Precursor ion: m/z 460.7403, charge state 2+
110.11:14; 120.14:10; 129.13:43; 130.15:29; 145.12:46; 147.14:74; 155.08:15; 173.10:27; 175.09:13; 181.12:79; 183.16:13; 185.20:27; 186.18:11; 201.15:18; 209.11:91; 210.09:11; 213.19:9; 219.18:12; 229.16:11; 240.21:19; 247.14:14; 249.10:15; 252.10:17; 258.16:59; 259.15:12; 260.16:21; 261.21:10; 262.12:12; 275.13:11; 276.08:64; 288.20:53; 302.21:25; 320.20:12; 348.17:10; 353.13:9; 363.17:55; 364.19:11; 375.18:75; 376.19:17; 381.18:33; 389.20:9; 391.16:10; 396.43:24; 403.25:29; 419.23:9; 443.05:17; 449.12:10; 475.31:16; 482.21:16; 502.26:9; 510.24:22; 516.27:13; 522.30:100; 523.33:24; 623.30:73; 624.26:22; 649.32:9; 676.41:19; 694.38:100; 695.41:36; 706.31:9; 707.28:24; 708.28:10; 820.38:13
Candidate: EPATFVEK
Confidence in the match: 0.99
Modifications: none; Elemental formula: C42H65N9O14; Precursor mass error: +1.0 ppm; Share of listed intensity explained: 49%; Backbone bonds with an ion: 7 of 7; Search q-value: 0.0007
Matched peaks:
110.11:14 [none]; 120.14:10 [imm. F]; 129.13:43 [y1-H2O]; 130.15:29 [none]; 145.12:46 [none]; 147.14:74 [y1]; 155.08:15 [none]; 173.10:27 [none]; 175.09:13 [none]; 181.12:79 [none]; 183.16:13 [none]; 185.20:27 [none]; 186.18:11 [none]; 201.15:18 [none]; 209.11:91 [b2-H2O]; 210.09:11 [none]; 213.19:9 [none]; 219.18:12 [none]; 229.16:11 [none]; 240.21:19 [none]; 247.14:14 [none]; 249.10:15 [none]; 252.10:17 [none]; 258.16:59 [y2-H2O]; 259.15:12 [none]; 260.16:21 [none]; 261.21:10 [none]; 262.12:12 [none]; 275.13:11 [none]; 276.08:64 [y2]; 288.20:53 [none]; 302.21:25 [none]; 320.20:12 [none]; 348.17:10 [none]; 353.13:9 [none]; 363.17:55 [none]; 364.19:11 [none]; 375.18:75 [y3]; 376.19:17 [y3 isotope]; 381.18:33 [b4-H2O]; 389.20:9 [none]; 391.16:10 [none]; 396.43:24 [y7++]; 403.25:29 [none]; 419.23:9 [none]; 443.05:17 [none]; 449.12:10 [none]; 475.31:16 [none]; 482.21:16 [none]; 502.26:9 [none]; 510.24:22 [none]; 516.27:13 [none]; 522.30:100 [y4]; 523.33:24 [y4 isotope]; 623.30:73 [y5]; 624.26:22 [y5 isotope]; 649.32:9 [none]; 676.41:19 [none]; 694.38:100 [y6]; 695.41:36 [y6 isotope]; 706.31:9 [none]; 707.28:24 [none]; 708.28:10 [none]; 820.38:13 [none]

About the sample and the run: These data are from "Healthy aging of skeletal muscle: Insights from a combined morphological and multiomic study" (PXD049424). The biological source of the sample is Homo sapiens. Recorded for this sample: material: skeletal muscle biopsy; clinical group: healthy (no neuromuscular disorder); extract: whole tissue protein lysate, tryptic digest. Enzymatic digestion was performed using trypsin. Fragment spectra were generated by HCD and measured on Orbitrap Fusion Lumos. MS2 resolution: low (0.5 m/z tolerance).